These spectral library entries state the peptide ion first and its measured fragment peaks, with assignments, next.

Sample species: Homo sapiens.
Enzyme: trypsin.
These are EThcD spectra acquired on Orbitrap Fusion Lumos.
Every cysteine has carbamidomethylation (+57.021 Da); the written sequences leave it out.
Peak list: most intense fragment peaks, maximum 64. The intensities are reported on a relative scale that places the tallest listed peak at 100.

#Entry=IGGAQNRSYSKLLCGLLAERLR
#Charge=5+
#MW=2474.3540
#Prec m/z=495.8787
|mass/charge|rel_int|ion|
|-----|-----|-----|
|1183.594|11||
|1145.625|7||
|1128.565|8||
|1051.521|11|c10|
|1025.040|9|c19(2+)|
|1017.561|7||
|991.006|17||
|990.565|20||
|989.556|7||
|973.544|12||
|960.534|14||
|882.487|11||
|868.968|11|c16(2+) M+1|
|868.466|8|c16(2+)|
|834.407|13||
|806.444|10||
|801.435|17|c8|
|773.488|12||
|773.426|14|c21(3+)|
|764.084|8||
|744.423|11||
|744.374|19||
|736.372|8||
|735.731|11|c20(3+)|
|720.898|6||
|714.396|9|c7|
|713.423|17|z12(2+)|
|691.377|8||
|684.032|6||
|681.328|13||
|678.375|6|z17(3+)|
|661.842|15||
|661.714|7||
|661.005|40||
|660.670|30||
|655.332|7||
|649.377|12|z11(2+)|
|646.854|11|c12(2+)|
|640.360|13|z16(3+)|
|628.829|6||
|626.420|13||
|622.979|10||
|590.314|9|c11(2+)|
|563.303|7||
|558.297|24|c6|
|526.265|20|c10(2+)|
|513.337|16||
|498.739|7||
|490.588|11||
|477.232|11||
|477.208|7||
|474.760|8||
|444.254|10|c5|
|406.242|7||
|379.236|7|y6(2+)|
|379.207|17||
|349.700|8||
|301.150|9||
|251.067|12||
|247.143|6||
|229.129|9||
|217.081|7||
|178.316|46||
|178.309|100||
END
P(correct): 0.99